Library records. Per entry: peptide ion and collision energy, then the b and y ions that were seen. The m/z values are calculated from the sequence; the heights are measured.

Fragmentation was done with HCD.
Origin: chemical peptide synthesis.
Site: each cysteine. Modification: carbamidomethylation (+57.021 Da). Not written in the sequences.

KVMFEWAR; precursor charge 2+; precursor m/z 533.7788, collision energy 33
175.12 : 18 [y_1]
228.17 : 6 [b_2]
246.16 : 3 [y_2]
354.68 : 1 [y_5++]
359.21 : 3 [b_3]
420.20 : 1 [y_6++]
432.24 : 12 [y_3]
506.28 : 1 [b_4]
561.28 : 12 [y_4]
635.32 : 1 [b_5]
708.35 : 30 [y_5]
839.39 : 100 [y_6]
892.44 : 1 [b_7]
938.46 : 46 [y_7]

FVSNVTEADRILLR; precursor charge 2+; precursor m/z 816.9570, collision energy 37
175.12 : 100 [y_1]
247.14 : 57 [b_2]
288.20 : 10 [y_2]
334.18 : 14 [b_3]
401.29 : 18 [y_3]
428.77 : 20 [y_7++]
448.22 : 13 [b_4]
493.29 : 4 [y_8++]
514.37 : 24 [y_4]
543.82 : 6 [y_9++]
547.29 : 10 [b_5]
560.28 : 1 [b_10++]
593.35 : 7 [y_10++]
648.34 : 1 [b_6]
650.37 : 8 [y_11++]
670.47 : 28 [y_5]
693.89 : 24 [y_12++]
743.42 : 9 [y_13++]
785.50 : 1 [y_6]
856.54 : 5 [y_7]
963.44 : 2 [b_9]
985.58 : 3 [y_8]
1086.63 : 6 [y_9]
1119.54 : 6 [b_10]
1185.69 : 3 [y_10]
1232.63 : 5 [b_11]
1299.74 : 1 [y_11]
1345.71 : 9 [b_12]
1386.77 : 4 [y_12]
1458.80 : 11 [b_13]

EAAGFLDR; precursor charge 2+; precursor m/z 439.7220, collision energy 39
175.12 : 100 [y_1]
201.09 : 16 [b_2]
275.65 : 3 [y_4++]
290.15 : 33 [y_2]
403.23 : 73 [y_3]
550.30 : 33 [y_4]
589.30 : 1 [b_6]
607.32 : 81 [y_5]
678.36 : 42 [y_6]
749.39 : 6 [y_7]

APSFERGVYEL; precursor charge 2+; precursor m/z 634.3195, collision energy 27
132.10 : 20 [y_1]
169.10 : 23 [b_2]
256.13 : 9 [b_3]
261.14 : 11 [y_2]
403.20 : 3 [b_4]
422.72 : 7 [b_8++]
424.21 : 14 [y_3]
504.25 : 19 [b_9++]
532.24 : 3 [b_5]
550.27 : 2 [y_9++]
568.77 : 62 [b_10++]
580.30 : 1 [y_5]
598.80 : 100 [y_10++]
688.34 : 6 [b_6]
736.40 : 7 [y_6]
745.36 : 4 [b_7]
844.43 : 48 [b_8]
865.44 : 17 [y_7]
1007.49 : 52 [b_9]
1012.51 : 25 [y_8]
1099.54 : 76 [y_9]
1136.54 : 29 [b_10]
1196.59 : 6 [y_10]

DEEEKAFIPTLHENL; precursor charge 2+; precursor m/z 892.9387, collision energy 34
132.10 : 6 [y_1]
245.08 : 100 [b_2]
246.14 : 4 [y_2]
374.12 : 65 [b_3]
375.19 : 5 [y_3]
503.16 : 31 [b_4]
512.25 : 86 [y_4]
625.33 : 17 [y_5]
631.26 : 14 [b_5]
702.29 : 55 [b_6]
705.85 : 9 [b_12++]
726.38 : 6 [y_6]
770.37 : 10 [b_13++]
823.43 : 97 [y_7]
827.39 : 4 [b_14++]
849.36 : 33 [b_7]
936.51 : 15 [y_8]
962.45 : 31 [b_8]
1083.58 : 9 [y_9]
1154.62 : 14 [y_10]
1160.55 : 10 [b_10]
1273.63 : 9 [b_11]
1282.72 : 6 [y_11]

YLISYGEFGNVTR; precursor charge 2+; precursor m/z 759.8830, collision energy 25
175.12 : 5 [y_1]
276.17 : 9 [y_2]
277.15 : 96 [b_2]
347.19 : 1 [y_6++]
375.24 : 3 [y_3]
390.24 : 19 [b_3]
440.22 : 1 [y_8++]
477.27 : 11 [b_4]
489.28 : 4 [y_4]
521.75 : 9 [y_9++]
546.30 : 20 [y_5]
565.27 : 4 [y_10++]
621.81 : 22 [y_11++]
640.33 : 4 [b_5]
678.35 : 3 [y_12++]
693.37 : 29 [y_6]
697.36 : 1 [b_6]
822.41 : 14 [y_7]
826.40 : 2 [b_7]
879.43 : 90 [y_8]
973.47 : 1 [b_8]
1042.50 : 46 [y_9]
1129.53 : 100 [y_10]
1242.61 : 37 [y_11]
1243.60 : 19 [b_11]
1355.70 : 1 [y_12]

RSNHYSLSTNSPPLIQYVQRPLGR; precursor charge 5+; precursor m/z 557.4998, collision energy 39
175.12 : 28 [y_1]
232.14 : 3 [y_2]
244.14 : 3 [b_2]
248.12 : 8 [b_4++]
329.66 : 16 [b_5++]
358.18 : 10 [b_3]
373.17 : 50 [b_6++]
429.71 : 21 [b_7++]
442.28 : 25 [y_4]
473.23 : 18 [b_8++]
480.62 : 5 [y_12+++]
494.79 : 14 [y_8++]
495.24 : 33 [b_4]
512.97 : 7 [y_13+++]
523.75 : 3 [b_9++]
558.82 : 27 [y_9++]
580.78 : 14 [b_10++]
598.38 : 3 [y_5]
615.36 : 49 [y_10++]
624.29 : 10 [b_11++]
658.31 : 12 [b_5]
671.90 : 30 [y_11++]
720.43 : 100 [y_12++]
729.37 : 4 [b_19+++]
745.34 : 14 [b_6]
768.95 : 14 [y_13++]
858.42 : 13 [b_7]
898.46 : 3 [b_16++]
945.45 : 5 [b_8]
1046.50 : 3 [b_9]

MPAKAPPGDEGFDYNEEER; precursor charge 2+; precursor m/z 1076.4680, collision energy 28
175.12 : 2 [y_1]
229.10 : 3 [b_2]
300.14 : 11 [b_3]
304.16 : 5 [y_2]
428.23 : 32 [b_4]
433.20 : 2 [y_3]
499.27 : 100 [b_5]
596.32 : 5 [b_6]
778.81 : 2 [y_13++]
827.34 : 64 [y_14++]
839.35 : 13 [y_6]
862.86 : 6 [y_15++]
865.42 : 12 [b_9]
926.90 : 14 [y_16++]
962.42 : 5 [y_17++]
1010.95 : 11 [y_18++]
1158.47 : 7 [y_9]
1287.51 : 9 [y_10]
1313.58 : 3 [b_13]
1459.56 : 5 [y_12]
1556.61 : 5 [y_13]
1653.67 : 42 [y_14]
1724.70 : 8 [y_15]

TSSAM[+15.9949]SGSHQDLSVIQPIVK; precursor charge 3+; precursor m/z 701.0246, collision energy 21
147.11 : 12 [y_1]
189.09 : 50 [b_2]
246.18 : 6 [y_2]
276.12 : 5 [b_3]
347.16 : 7 [b_4]
349.23 : 9 [y_6++]
398.77 : 5 [y_7++]
442.28 : 7 [y_8++]
456.32 : 32 [y_4]
494.19 : 7 [b_5]
495.70 : 5 [b_10++]
498.83 : 4 [y_9++]
553.21 : 30 [b_11++]
556.34 : 1 [y_10++]
581.22 : 4 [b_6]
584.38 : 28 [y_5]
609.76 : 44 [b_12++]
653.27 : 28 [b_13++]
688.90 : 4 [y_12++]
697.46 : 81 [y_6]
702.81 : 23 [b_14++]
732.41 : 5 [y_13++]
759.35 : 10 [b_15++]
760.93 : 21 [y_14++]
796.53 : 29 [y_7]
804.44 : 38 [y_15++]
823.38 : 13 [b_16++]
877.96 : 46 [y_16++]
883.56 : 56 [y_8]
913.48 : 31 [y_17++]
956.99 : 100 [y_18++]
977.98 : 5 [b_19++]
996.65 : 6 [y_9]
1000.51 : 3 [y_19++]
1105.42 : 4 [b_11]
1111.67 : 4 [y_10]
1218.51 : 5 [b_12]
1305.54 : 3 [b_13]
1404.61 : 2 [b_14]

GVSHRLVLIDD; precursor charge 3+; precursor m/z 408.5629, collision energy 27
134.04 : 100 [y_1]
157.10 : 7 [b_2]
249.07 : 22 [y_2]
269.15 : 5 [b_5++]
325.69 : 23 [b_6++]
375.22 : 51 [b_7++]
431.77 : 78 [b_8++]
488.31 : 7 [b_9++]
545.82 : 28 [b_10++]
650.37 : 6 [b_6]
749.44 : 17 [b_7]
862.53 : 24 [b_8]

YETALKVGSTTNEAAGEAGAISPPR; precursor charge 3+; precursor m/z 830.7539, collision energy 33
175.12 : 24 [y_1]
272.17 : 10 [y_2]
293.11 : 52 [b_2]
369.22 : 75 [y_3]
394.16 : 19 [b_3]
456.26 : 55 [y_4]
465.20 : 11 [b_4]
569.34 : 33 [y_5]
578.28 : 13 [b_5]
640.38 : 16 [y_6]
697.40 : 100 [y_7]
697.84 : 13 [b_13++]
768.44 : 73 [y_8]
805.45 : 12 [b_7]
897.48 : 23 [y_9]
954.50 : 99 [y_10]
956.99 : 7 [y_20++]
1025.54 : 58 [y_11]
1096.57 : 28 [y_12]
1158.57 : 7 [b_24++]
1265.64 : 8 [b_12]

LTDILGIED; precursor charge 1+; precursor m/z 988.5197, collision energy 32
215.14 : 10 [b_2]
263.09 : 9 [y_2]
330.17 : 100 [b_3]
443.25 : 54 [b_4]
546.28 : 8 [y_5]
613.36 : 32 [b_6]
726.44 : 7 [b_7]

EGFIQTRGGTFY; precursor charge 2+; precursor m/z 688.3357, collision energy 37
182.08 : 32 [y_1]
187.07 : 43 [b_2]
329.15 : 16 [y_2]
334.14 : 28 [b_3]
447.22 : 2 [b_4]
700.34 : 13 [y_6]
801.39 : 48 [y_7]
832.43 : 5 [b_7]
929.45 : 100 [y_8]
946.47 : 4 [b_9]
1042.53 : 42 [y_9]
1047.52 : 11 [b_10]
1189.60 : 6 [y_10]
1194.59 : 3 [b_11]
1246.62 : 3 [y_11]